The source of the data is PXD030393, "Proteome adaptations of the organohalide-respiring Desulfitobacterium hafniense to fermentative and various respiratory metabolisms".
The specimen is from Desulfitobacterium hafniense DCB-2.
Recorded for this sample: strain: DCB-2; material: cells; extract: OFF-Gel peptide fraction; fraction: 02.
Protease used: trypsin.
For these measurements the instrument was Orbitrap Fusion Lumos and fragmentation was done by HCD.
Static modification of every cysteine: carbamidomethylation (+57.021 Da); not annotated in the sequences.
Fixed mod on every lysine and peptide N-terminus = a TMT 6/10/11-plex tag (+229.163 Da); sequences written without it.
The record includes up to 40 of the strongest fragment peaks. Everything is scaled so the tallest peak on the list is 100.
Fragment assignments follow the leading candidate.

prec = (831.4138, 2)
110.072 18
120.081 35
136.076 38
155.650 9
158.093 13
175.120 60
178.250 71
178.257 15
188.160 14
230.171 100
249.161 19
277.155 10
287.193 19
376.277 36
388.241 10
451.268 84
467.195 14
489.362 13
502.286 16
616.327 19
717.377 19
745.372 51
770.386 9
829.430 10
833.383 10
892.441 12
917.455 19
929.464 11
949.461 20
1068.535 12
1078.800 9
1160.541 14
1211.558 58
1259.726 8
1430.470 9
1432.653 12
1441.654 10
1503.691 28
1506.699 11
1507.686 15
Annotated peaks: immonium F (120.081), immonium Y (136.076), y1-17 (158.093), y1 (175.120), tag ion (230.171), internal YL-28 (249.161), internal YL (277.155), b1 (287.193), b2 (388.241), y3 (451.268), internal FGFD (467.195), b3 (502.286), b4 (616.327), a5 (717.377), b5 (745.372), y6 (770.386), b6 (892.441), y7 (917.455), b7 (949.461), y9 (1160.541), b9 (1211.558)
Sequence: GTNNEFGFDYLR
Estimated confidence: confident
Chemical formula: C72[13C]4H109N18[15N]O23
Monoisotopic mass: 1660.8048 Da
Explained intensity: 67%
Protein: Protein translocase subunit SecA (secA, Q24MT3)
Location: 174-185
Protein's organism: Desulfitobacterium hafniense
Peptide ends: one end was not made by the enzyme
Residues the ladder does not order: F8-D9, Y10-L11